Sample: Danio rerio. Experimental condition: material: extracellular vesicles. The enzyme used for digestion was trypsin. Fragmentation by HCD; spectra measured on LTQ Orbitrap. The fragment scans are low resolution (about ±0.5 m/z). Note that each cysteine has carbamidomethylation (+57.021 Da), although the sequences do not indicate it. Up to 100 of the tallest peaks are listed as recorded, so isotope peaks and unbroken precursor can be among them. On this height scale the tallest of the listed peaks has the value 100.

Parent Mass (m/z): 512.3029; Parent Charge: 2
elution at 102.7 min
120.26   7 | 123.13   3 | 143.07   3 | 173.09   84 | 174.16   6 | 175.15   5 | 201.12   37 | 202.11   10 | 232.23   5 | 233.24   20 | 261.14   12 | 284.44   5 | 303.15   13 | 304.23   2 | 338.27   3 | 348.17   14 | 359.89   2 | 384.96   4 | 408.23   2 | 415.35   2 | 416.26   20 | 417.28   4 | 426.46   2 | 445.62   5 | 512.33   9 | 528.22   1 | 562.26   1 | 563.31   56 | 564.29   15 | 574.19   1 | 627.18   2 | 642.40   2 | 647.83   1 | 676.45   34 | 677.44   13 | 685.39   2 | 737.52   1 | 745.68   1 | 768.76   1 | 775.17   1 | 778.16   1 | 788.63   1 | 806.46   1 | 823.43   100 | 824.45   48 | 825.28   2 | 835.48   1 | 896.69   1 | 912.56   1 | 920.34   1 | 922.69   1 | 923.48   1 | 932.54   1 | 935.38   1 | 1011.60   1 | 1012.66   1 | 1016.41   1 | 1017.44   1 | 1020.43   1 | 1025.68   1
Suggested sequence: TVFLFIAGR (0.99)
Modifications: none
Molecular formula: C50H78N12O11
Calculated mass: 1022.5913 Da
Backbone bonds with an ion: 7 of 8
From protein: Glycogen [starch] synthase (gys1, Q7SYB8)
Position in protein: 323-331
Taxon: Danio rerio
Order not shown by the fragments: T1-V2
Assigned peaks:
imm F 120.26
a2+ 173.09
y1+ 175.15
b2+ 201.12
y2+ 232.23
y3+ 303.15
b3+ 348.17
y4+ 416.26
y4+ M+1 417.28
y5+ 563.31
y5+ M+1 564.29
y6+ 676.45
y6+ M+1 677.44
y7+ 823.43
y7+ M+1 824.45